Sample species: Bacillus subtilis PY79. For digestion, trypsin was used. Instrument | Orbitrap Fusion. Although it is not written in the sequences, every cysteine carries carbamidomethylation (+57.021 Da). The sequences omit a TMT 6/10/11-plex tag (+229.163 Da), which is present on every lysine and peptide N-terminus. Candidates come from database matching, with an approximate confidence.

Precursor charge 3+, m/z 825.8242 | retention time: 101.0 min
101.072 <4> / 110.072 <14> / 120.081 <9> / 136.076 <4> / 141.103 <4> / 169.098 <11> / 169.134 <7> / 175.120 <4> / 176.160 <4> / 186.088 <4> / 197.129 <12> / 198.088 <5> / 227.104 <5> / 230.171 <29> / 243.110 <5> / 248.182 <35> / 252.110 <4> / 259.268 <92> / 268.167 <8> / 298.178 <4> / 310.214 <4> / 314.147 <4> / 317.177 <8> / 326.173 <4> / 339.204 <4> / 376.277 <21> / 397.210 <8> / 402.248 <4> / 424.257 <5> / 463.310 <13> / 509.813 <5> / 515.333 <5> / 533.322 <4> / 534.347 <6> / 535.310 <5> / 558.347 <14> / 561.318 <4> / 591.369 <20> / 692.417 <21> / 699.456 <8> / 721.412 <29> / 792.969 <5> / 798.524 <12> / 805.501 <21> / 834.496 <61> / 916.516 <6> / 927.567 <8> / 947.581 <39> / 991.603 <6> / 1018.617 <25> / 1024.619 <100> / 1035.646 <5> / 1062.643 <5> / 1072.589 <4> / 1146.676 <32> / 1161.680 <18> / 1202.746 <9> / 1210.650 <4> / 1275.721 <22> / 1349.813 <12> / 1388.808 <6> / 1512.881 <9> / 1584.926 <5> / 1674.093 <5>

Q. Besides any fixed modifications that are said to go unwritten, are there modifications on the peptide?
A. The answer is no.

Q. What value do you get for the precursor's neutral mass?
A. The m/z less the proton mass (1.00728), all multiplied by 3, is 2474.451 Da.

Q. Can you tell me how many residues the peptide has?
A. Its length is 20 residues.

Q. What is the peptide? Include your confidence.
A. SLQYLLAQPAVASVITGASK
P(correct): 0.99

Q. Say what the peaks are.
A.
101.072: imm Q
136.076: imm Y
230.171: intact tag
268.167: int(PAV)
339.204: int(PAVA)
376.277: y1
463.310: y2
534.347: y3
558.347: b3
591.369: y4
692.417: y5
721.412: b4
805.501: y6
834.496: b5
947.581: b6
991.603: y8
1018.617: b7
1062.643: y9
1146.676: b8